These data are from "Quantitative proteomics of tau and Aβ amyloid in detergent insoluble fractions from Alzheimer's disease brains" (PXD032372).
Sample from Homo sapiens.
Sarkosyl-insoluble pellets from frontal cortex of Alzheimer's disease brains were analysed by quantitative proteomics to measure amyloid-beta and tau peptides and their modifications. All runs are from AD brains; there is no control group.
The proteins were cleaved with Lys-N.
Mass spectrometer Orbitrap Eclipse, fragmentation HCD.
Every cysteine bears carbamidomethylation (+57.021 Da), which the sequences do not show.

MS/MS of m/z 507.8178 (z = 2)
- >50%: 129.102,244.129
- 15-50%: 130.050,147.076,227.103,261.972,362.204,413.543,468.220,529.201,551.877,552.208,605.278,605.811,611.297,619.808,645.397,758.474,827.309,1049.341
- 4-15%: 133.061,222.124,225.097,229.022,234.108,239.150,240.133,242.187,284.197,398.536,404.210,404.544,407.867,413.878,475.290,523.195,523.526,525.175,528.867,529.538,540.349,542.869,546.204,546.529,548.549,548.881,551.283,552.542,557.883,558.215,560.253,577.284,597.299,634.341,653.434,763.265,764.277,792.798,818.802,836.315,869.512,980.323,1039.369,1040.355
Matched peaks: {"133.06": "y1", "234.11": "y2", "362.20": "y3", "475.29": "y4", "645.40": "y6", "758.47": "y7", "540.35": "b5", "653.43": "b6", "869.51": "y8-NH3", "239.15": "b2-H2O", "240.13": "b2-NH3"}
Top hit: KQIGIIKTN - 90%
Modified residues: none | Mass error: -2.2 ppm | Explained intensity: 13% | Cleavages seen: 6 of 8 | Observed mass: 1013.621 Da | Residues the ladder does not order: K1-Q2, G4-I5